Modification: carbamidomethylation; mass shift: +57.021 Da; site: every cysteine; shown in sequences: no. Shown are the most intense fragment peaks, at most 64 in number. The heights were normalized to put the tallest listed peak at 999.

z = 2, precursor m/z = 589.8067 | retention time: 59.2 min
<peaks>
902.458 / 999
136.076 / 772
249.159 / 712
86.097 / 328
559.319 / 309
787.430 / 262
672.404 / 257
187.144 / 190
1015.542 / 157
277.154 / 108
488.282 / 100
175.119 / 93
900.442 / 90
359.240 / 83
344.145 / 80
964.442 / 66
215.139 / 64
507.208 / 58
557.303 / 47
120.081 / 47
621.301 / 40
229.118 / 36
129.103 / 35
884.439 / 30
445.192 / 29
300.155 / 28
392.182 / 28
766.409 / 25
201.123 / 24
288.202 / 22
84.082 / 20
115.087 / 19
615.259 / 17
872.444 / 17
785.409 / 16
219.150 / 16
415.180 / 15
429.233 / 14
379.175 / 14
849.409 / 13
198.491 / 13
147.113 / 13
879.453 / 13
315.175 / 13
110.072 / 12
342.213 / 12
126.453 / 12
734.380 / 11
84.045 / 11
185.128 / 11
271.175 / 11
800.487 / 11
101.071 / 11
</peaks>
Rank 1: YLDDLAEAIR
ID confidence: 99%
Mods: none; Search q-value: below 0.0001; Source protein: Dihydroorotate dehydrogenase (fumarate) (SMACR_05569, A0A8S8ZEF4); Residues the ladder does not order: none
Peak identities:
84.045 imm E-H2O
86.097 imm L/I
136.076 imm Y
175.119 y1
185.128 int. LA
201.123 int. LD-CO
229.118 int. LD
249.159 a2
271.175 y2-NH3
277.154 b2
288.202 y2
300.155 int. DLA
342.213 y3-NH3
344.145 int. LDD
359.240 y3
392.182 b3
415.180 int. DDLA
488.282 y4
507.208 b4
559.319 y5
672.404 y6
787.430 y7
884.439 y8-H2O
902.458 y8
1015.542 y9

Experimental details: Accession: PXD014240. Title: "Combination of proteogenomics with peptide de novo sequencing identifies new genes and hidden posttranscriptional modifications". The sample analysed here came from Sordaria macrospora. Protease: trypsin.